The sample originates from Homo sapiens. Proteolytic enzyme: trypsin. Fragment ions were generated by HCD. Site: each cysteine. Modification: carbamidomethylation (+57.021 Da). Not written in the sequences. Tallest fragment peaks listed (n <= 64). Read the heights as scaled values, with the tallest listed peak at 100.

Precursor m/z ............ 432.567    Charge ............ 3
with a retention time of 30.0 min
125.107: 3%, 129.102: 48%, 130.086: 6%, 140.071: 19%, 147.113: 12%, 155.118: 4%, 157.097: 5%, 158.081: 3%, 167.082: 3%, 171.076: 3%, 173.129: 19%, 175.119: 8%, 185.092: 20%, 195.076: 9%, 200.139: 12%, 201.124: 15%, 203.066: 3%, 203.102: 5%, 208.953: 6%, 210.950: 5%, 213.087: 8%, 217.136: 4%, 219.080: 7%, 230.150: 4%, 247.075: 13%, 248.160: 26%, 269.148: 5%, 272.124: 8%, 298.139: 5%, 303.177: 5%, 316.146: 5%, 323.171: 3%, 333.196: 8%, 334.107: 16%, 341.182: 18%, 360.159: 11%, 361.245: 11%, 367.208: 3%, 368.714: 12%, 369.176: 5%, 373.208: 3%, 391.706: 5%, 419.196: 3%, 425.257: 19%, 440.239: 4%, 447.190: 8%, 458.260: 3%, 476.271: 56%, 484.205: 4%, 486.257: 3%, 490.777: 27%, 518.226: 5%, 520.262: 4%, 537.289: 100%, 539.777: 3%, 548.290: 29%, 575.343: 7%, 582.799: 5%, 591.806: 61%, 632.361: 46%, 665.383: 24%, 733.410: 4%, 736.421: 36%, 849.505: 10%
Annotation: 173.129 (a2) | 175.119 (y1) | 200.139 (internal AK) | 201.124 (b2) | 203.066 (internal SD) | 219.080 (internal DM-CO) | 247.075 (internal DM) | 269.148 (y4(2+)) | 298.139 (b3-H2O) | 303.177 (y2) | 316.146 (b3) | 333.196 (y5(2+)) | 334.107 (internal SDM) | 360.159 (internal DML) | 368.714 (y6(2+)) | 419.196 (a4) | 425.257 (y7(2+)) | 440.239 (y3) | 447.190 (b4) | 490.777 (y8(2+)) | 520.262 (y4-NH3) | 537.289 (y4) | 539.777 (y9-NH3(2+)) | 548.290 (y9(2+)) | 582.799 (y10-H2O(2+)) | 591.806 (y10(2+)) | 665.383 (y5) | 736.421 (y6) | 849.505 (y7)
Shortlist:
1. LSDMLAKPHQR 0.99
Modifications: none | Formula: C55H94N18O16S | Calculated mass: 1294.6816 Da | Bond coverage: 10 of 10 | Organism: Homo sapiens | Measured neutral mass: 1294.679 Da | Residues the ladder does not order: none